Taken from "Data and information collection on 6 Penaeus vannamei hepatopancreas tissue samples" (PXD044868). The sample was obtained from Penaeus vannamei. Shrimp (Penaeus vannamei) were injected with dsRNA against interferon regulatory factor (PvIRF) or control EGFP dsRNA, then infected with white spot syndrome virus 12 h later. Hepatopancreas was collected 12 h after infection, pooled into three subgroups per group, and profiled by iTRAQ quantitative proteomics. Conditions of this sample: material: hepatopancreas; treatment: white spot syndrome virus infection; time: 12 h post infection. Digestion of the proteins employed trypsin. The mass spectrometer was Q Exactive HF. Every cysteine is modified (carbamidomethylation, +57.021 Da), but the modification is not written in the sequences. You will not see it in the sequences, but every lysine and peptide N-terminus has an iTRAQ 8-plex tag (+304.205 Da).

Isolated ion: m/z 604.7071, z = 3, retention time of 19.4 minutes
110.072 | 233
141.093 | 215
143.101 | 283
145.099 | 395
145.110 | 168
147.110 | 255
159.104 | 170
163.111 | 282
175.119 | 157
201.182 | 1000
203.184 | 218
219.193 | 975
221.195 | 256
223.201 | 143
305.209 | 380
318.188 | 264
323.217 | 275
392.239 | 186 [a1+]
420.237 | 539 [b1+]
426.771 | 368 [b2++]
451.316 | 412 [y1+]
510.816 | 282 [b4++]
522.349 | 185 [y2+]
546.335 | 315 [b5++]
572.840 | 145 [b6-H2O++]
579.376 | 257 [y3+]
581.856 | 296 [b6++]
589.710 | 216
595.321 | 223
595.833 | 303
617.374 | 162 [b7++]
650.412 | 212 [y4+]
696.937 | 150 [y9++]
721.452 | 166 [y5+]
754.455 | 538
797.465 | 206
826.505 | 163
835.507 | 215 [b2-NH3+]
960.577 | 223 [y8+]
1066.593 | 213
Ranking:
- DKPAAAAGAK, probability 99%
PTMs: only the fixed ones; Chemical formula: C59[13C]21H138N21[15N]3O22; Theoretical neutral mass: 1811.1033 Da; Share of listed intensity explained: 35%; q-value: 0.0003; Species: Penaeus vannamei; Order not shown by the fragments: P3-A4